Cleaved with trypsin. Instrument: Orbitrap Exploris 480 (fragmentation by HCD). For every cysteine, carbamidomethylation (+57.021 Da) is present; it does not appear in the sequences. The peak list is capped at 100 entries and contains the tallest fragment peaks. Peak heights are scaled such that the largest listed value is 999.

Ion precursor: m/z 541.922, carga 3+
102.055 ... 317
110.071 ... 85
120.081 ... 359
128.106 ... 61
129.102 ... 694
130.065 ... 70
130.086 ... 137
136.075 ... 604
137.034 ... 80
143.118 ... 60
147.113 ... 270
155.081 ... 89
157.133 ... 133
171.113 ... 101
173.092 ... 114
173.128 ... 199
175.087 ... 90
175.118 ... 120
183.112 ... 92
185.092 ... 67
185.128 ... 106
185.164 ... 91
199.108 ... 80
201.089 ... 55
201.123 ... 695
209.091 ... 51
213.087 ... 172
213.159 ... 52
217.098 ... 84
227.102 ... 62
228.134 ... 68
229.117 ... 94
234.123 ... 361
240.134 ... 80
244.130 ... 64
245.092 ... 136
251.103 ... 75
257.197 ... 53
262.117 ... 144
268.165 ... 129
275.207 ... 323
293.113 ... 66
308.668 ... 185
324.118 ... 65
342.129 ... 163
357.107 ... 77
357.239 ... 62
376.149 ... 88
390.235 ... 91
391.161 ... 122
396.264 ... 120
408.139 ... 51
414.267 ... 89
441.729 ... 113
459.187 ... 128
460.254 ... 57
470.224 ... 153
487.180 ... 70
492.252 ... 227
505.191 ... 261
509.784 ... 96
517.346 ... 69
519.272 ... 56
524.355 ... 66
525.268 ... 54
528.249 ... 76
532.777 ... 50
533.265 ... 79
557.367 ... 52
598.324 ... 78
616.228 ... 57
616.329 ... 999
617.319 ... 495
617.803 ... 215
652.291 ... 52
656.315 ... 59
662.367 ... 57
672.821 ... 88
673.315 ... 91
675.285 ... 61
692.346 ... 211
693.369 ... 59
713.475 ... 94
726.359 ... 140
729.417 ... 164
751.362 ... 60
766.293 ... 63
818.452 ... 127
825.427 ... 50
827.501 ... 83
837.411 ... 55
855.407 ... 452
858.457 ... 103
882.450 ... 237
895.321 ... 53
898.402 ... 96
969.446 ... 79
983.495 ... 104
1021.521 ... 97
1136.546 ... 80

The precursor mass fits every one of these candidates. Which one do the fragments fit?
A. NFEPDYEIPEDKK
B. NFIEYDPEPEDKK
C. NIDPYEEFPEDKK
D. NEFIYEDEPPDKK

The answer is A.

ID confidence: 0.99
Fragment assignments: 102.055 -> imm E | 120.081 -> imm F | 129.102 -> y1-H2O | 130.086 -> y1-NH3 | 136.075 -> imm Y | 147.113 -> y1 | 234.123 -> a2 | 245.092 -> b2-NH3 | 257.197 -> y2-H2O | 262.117 -> b2 | 275.207 -> y2 | 308.668 -> y5(2+) | 324.118 -> internal EPD-H2O | 342.129 -> internal EPD | 376.149 -> internal PDY | 390.235 -> y3 | 391.161 -> b3 | 408.139 -> internal DYE | 470.224 -> internal PEDK | 505.191 -> internal EPDY | 519.272 -> y4 | 598.324 -> y5-H2O | 616.329 -> y5 | 672.821 -> y11-H2O(2+) | 673.315 -> y11-NH3(2+) | 729.417 -> y6 | 858.457 -> y7 | 1021.521 -> y8 | 1136.546 -> y9